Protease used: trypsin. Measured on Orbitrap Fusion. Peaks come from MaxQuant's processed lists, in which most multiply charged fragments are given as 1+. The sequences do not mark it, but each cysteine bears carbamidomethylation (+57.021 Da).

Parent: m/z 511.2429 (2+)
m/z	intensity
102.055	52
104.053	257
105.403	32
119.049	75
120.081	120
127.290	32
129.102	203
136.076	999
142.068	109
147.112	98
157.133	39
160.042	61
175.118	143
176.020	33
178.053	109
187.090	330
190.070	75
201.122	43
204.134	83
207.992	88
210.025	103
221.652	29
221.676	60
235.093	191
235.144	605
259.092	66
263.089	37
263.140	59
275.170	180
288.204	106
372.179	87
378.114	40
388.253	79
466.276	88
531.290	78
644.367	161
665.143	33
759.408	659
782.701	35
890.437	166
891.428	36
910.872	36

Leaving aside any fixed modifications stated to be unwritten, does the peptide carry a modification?
No, none to report.

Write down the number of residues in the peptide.
8 residues long.

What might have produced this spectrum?
MMDINEIR (prob. 99%)

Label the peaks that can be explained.
102.055 = imm E, 104.053 = imm M, 175.118 = y1, 235.093 = a2, 263.089 = b2, 288.204 = y2, 378.114 = b3, 531.290 = y4, 644.367 = y5, 759.408 = y6, 890.437 = y7